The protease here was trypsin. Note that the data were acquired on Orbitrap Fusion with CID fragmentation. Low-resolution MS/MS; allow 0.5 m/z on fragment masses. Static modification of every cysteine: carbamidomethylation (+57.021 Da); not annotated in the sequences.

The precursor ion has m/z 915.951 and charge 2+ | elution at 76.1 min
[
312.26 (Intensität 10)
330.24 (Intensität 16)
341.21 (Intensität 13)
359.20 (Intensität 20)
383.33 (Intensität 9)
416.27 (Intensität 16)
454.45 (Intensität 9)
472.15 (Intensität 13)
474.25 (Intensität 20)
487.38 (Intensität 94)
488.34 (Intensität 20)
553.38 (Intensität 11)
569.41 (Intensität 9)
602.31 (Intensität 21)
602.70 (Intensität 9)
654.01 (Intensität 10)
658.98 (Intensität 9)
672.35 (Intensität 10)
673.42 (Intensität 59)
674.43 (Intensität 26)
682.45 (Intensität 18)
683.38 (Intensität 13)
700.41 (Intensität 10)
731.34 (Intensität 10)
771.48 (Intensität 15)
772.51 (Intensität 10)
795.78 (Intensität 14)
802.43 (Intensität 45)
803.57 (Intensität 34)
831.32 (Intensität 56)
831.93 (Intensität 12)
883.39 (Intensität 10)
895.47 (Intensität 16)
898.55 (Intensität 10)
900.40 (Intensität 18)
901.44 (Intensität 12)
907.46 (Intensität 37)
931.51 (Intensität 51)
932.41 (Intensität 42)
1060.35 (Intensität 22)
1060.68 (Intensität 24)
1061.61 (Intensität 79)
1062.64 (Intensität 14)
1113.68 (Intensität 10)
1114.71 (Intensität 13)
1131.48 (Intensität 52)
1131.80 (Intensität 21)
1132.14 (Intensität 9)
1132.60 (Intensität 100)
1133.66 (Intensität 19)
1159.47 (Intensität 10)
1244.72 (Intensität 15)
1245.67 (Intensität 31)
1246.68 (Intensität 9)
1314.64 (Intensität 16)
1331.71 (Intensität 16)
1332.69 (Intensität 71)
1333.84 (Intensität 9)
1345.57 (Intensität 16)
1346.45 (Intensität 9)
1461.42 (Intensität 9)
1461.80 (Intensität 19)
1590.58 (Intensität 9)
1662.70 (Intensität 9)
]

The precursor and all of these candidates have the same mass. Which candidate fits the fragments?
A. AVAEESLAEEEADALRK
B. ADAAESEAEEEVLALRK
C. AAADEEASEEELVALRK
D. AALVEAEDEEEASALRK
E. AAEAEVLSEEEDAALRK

A; AVAEESLAEEEADALRK. Ion types: b and y; matched: 16 for A, 4 for B, 5 for C, 3 for D and 9 for E.

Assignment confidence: secure, 99%
Fragment assignments:
- 416.27: y3
- 487.38: y4
- 602.31: y5
- 673.42: y6
- 802.43: y7
- 931.51: y8
- 1131.48: y10
- 1244.72: y11
- 1331.71: y12
- 831.32: y15(2+)
- 700.41: b7
- 771.48: b8
- 900.40: b9
- 1314.64: y12-NH3
- 682.45: b7-H2O
- 472.15: a5
- 672.35: a7
- 488.34: y4 iso1
- 674.43: y6 iso1
- 772.51: b8 iso1
- 901.44: b9 iso1